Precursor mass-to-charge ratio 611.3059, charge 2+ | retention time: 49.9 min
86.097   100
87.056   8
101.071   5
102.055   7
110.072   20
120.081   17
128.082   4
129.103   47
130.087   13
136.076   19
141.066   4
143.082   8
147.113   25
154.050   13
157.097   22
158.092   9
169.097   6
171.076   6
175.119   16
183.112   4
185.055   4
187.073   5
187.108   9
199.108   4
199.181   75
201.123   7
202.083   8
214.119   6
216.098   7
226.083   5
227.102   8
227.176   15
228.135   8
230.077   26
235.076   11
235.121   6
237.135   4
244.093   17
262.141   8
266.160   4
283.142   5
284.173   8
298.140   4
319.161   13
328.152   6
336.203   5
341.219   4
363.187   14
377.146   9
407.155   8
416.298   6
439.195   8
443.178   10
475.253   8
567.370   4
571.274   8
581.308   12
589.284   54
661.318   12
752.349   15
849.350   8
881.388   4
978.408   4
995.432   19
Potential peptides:
1. LINEYPETDK - 0.99
Modifications: none
Theoretical neutral mass: 1220.5925 Da
Error: +3.9 ppm
Explained intensity: 61%
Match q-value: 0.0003
Protein match: Fatty acid amide hydrolase 1 (faah-1, Q17449)
Protein positions: 518-527
Residues whose order the peaks leave open: P6-E7
Peaks accounted for: 147.113 = y1 | 262.141 = y2 | 363.187 = y3 | 589.284 = y5 | 752.349 = y6 | 881.388 = y7 | 995.432 = y8 | 227.176 = b2 | 341.219 = b3 | 129.103 = y1-H2O | 130.087 = y1-NH3 | 571.274 = y5-H2O | 978.408 = y8-NH3 | 199.181 = a2 | 199.108 = internal-PE-CO | 216.098 = internal-NE-CO | 226.083 = internal-NE-H2O | 227.102 = internal-PE | 228.135 = internal-IN | 244.093 = internal-NE | 328.152 = internal-PET | 407.155 = internal-NEY | 443.178 = internal-PETD | 86.097 = imm. L/I | 87.056 = imm. N | 102.055 = imm. E | 136.076 = imm. Y

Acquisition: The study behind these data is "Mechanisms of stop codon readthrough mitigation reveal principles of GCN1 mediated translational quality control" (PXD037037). The study's record names Caenorhabditis elegans and Homo sapiens. Proteins were digested with trypsin. Instrument: Q Exactive HF; fragmentation: HCD.